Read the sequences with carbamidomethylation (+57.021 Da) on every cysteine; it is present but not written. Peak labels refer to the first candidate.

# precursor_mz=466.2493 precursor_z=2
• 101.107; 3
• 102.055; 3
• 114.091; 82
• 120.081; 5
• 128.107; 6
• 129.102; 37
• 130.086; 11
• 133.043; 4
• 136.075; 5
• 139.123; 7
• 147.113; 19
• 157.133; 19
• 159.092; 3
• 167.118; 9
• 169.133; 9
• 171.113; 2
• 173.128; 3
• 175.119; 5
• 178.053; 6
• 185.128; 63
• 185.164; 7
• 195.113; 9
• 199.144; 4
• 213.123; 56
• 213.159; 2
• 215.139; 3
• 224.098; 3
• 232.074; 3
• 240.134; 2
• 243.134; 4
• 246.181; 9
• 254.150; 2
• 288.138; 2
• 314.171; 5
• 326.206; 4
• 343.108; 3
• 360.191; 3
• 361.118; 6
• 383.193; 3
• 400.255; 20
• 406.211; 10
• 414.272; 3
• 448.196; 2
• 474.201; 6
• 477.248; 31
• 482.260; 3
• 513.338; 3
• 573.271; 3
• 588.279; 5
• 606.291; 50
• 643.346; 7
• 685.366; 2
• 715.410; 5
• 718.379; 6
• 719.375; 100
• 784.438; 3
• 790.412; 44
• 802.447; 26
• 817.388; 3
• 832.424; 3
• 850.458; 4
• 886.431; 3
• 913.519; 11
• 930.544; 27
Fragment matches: y1 +K (147.113), y2 +V (246.181), y3 +C (406.211), y4 +A (477.248), y5 +E (606.291), y6 +L (719.375), y6 2+ (360.191), y7 +A (790.412), b2 +(ac)-VA (213.123), b3 +L (326.206), y1-H2O (129.102), y1-NH3 (130.086), y5-H2O (588.279), b2-H2O (195.113), a1 (114.091), a2 (185.128), int(LE-CO) (215.139), int(AC) (232.074), int(LE) (243.134), int(ALE) (314.171), int(EAC-H2O) (343.108), int(EAC) (361.118), int(LEAC) (474.201), K immonium (101.107), E immonium (102.055), C(cam) immonium (133.043)
Candidates: {"(ac)-VALEACVK": 0.75}

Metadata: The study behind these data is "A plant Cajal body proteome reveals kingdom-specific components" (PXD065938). The sample originates from Nicotiana benthamiana. Sample conditions: material: leaf nuclear fractions and isolated Cajal bodies; extract: fluorescence-activated sorted nuclei and particles, crosslink reversed; method: label-free, Orbitrap Exploris 480, top20 HCD; pooled peak list. Protein digestion was performed with trypsin. Fragment peaks have been charge-reduced to 1+ wherever their charge could be determined.